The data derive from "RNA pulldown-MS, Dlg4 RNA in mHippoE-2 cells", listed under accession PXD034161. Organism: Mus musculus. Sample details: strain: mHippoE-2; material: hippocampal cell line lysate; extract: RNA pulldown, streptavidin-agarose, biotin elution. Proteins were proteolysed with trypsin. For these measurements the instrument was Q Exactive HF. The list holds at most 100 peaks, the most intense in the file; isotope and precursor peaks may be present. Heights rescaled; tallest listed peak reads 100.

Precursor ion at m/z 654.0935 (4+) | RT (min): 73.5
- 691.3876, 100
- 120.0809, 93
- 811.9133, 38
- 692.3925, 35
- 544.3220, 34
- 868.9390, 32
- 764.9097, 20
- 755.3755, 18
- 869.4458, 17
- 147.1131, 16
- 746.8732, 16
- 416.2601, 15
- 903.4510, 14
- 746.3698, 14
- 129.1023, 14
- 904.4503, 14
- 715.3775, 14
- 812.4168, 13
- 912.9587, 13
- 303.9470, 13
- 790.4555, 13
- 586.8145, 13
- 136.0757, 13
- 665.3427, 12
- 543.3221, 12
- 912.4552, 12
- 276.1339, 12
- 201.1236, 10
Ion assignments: 416.26 is y3 | 544.32 is y4 | 691.39 is y5 | 790.46 is y6 | 586.81 is b11^2 | 755.38 is b14^2 | 811.91 is b15^2 | 868.94 is b16^2 | 912.46 is b17^2 | 276.13 is b5-NH3^2 | 746.37 is b14-H2O^2 | 903.45 is b17-H2O^2 | 120.08 is immonium F | 136.08 is immonium Y | 692.39 is y5 M+1 | 746.87 is b14-H2O^2 M+1 | 812.42 is b15^2 M+1 | 869.45 is b16^2 M+1 | 912.96 is b17^2 M+1
Candidate: GRPEQLGSPLHSSYLNSVFQLQR
Match probability: 0.90
Modifications: none
Molecular formula: C115H181N35O35
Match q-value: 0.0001
Taxon: Mus musculus
Observed mass: 2612.345 Da